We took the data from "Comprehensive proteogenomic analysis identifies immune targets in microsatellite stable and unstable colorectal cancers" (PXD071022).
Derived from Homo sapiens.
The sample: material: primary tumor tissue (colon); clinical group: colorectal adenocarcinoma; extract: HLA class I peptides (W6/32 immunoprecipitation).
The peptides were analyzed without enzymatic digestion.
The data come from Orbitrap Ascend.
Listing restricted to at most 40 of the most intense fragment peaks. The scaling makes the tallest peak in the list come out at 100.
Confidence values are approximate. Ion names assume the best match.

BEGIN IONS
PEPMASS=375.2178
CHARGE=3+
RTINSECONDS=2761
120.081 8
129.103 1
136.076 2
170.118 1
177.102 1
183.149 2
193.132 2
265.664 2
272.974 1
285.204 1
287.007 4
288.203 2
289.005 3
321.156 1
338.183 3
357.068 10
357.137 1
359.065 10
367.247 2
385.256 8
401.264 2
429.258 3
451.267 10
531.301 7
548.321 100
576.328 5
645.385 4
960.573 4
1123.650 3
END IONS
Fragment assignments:
120.081 imm. F
136.076 imm. Y
285.204 b2
321.156 y2-NH3
338.183 y2
367.247 internal PIR
401.264 a4
429.258 b4
451.267 y3
548.321 y4
576.328 b5
First choice: RKSGFPIRY (secure)
Mods: none | Molecular formula: C52H82N16O12 | Monoisotopic mass: 1122.6298 Da | Error: +1.6 ppm | Bond coverage: 5 of 8 | Protein: Unconventional myosin-VIIb (MYO7B, Q6PIF6) | Precursor neutral mass: 1122.632 Da